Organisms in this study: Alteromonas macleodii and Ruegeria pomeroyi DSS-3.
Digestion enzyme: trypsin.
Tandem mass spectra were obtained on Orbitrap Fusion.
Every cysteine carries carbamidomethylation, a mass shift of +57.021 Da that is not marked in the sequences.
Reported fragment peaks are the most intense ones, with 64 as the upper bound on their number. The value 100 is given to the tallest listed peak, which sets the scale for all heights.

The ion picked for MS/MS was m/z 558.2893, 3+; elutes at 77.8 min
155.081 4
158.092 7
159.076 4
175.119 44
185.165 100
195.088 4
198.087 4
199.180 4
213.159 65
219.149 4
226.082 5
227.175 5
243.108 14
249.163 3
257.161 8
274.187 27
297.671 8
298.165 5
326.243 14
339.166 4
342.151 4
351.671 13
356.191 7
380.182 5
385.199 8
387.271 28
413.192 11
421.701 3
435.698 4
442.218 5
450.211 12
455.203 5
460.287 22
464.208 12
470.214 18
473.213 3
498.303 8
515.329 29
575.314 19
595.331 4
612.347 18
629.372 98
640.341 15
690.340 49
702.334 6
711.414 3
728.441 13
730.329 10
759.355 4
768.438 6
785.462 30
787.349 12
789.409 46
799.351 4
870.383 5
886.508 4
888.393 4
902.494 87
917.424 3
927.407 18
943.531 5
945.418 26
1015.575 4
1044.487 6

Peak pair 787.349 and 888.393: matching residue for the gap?
The peaks are 101.044 apart, matching threonine (T) with residue mass 101.048.

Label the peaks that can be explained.
y1 175.12, y2 274.19, y3 387.27, y4 515.33, y5 629.37, y6 728.44, y7 785.46, y8 886.51, y9 943.53, b4 413.19, b5 470.21, b7 730.33, b8 787.35, b9 888.39, b10 945.42, b10^2 473.21, b11 1044.49, y1-17 158.09, y2-17 257.16, y4-17 498.30, y5-17 612.35, y6-17 711.41, y7-17 768.44, b9-18 870.38, b9-18^2 435.70, b10-18 927.41, b10-18^2 464.21, a4 385.20, a5 442.22, a7 702.33, a8 759.36, a10 917.42, internal-GP 155.08, internal-GT 159.08, internal-LV-28 185.17, internal-HG 195.09, internal-LV 213.16, internal-NQ 243.11, internal-NQL 356.19, internal-HGPY 455.20

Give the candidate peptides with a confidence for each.
AGFHGPYGTGVNQLVR (prob. 99%)

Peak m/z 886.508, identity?
For m/z 886.508, the assignment is y8: the last 8 residues (TGVNQLVR), charge 1+.